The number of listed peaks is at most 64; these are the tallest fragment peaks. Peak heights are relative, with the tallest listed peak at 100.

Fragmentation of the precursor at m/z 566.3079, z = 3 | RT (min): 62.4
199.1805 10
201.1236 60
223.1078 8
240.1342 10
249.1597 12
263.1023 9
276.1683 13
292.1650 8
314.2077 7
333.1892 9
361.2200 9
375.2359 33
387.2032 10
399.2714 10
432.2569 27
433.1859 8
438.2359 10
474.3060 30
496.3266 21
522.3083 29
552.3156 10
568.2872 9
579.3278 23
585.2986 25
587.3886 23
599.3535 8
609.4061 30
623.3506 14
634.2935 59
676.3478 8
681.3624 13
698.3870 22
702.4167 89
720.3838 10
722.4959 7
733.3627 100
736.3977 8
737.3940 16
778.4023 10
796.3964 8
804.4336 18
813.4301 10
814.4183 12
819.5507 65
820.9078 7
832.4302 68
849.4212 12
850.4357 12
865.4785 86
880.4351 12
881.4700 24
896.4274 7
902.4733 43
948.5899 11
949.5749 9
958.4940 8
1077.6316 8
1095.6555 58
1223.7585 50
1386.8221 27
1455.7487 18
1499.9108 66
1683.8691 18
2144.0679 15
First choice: TNRFDVVYN(+0.98)LLSVR
How sure: secure, 99%
Mods: deamidation on N9
Elemental formula: C76H121N21O23
Calculated mass: 1695.8944 Da
Intensity explained: 34%
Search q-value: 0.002
From protein: NADH dehydrogenase [ubiquinone] iron-sulfur protein 3, mitochondrial (ALI1, A0A1D8PJ73)
Location: 131-144
Labelled peaks: 314.2077: internal LLS, 361.2200: y3, 474.3060: y4, 587.3886: y5, 634.2935: b5, 702.4167: y6, 733.3627: b6, 804.4336: a7, 814.4183: b7-H2O, 832.4302: b7, 865.4785: y7

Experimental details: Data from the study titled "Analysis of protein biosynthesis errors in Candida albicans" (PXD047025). Sampled organism(s): Candida albicans. Glass-bead lysis, then 12% SDS-PAGE with 8 gel fractions per lane and in-gel tryptic digestion. C18 nanoLC with a 92 min gradient on a Q Exactive, DDA top-10 HCD. Reinjections used exclusion lists of the most abundant peptides. The sample was digested using trypsin. Data acquired on Q Exactive.